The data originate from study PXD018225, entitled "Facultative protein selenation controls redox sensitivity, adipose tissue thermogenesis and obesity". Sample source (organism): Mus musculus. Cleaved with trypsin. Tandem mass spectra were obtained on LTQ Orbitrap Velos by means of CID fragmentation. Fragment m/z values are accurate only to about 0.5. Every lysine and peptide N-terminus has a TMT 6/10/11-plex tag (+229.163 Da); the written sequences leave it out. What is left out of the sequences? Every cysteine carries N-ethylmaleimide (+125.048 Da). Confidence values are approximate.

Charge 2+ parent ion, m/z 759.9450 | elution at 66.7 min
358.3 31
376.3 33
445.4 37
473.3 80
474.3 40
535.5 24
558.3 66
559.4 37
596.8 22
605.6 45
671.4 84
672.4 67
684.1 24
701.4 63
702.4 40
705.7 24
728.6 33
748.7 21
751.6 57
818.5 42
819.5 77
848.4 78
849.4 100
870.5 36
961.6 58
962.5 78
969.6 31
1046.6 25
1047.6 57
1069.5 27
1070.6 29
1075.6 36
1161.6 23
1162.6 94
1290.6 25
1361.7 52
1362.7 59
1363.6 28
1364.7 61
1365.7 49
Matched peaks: y1 +K (376.3); y2 +P (473.3); y3 +C (701.4); y4 +F (848.4); y5 +L (961.6); y7 +SL (1161.6); b2 +QS (445.4); b3 +L (558.3); b4 +L (671.4); b5 +F (818.5); b6 +C (1046.6); b1 or y1-H2O (358.3)
Suggested sequence: QSLLFCPK
Confidence: 99%
PTMs: only the fixed ones | Molecular formula: C65[13C]8H117N13[15N]2O17S | Calculated mass: 1517.8682 Da | Precursor error: +4.8 ppm | Matched intensity: 33% | Order not shown by the fragments: none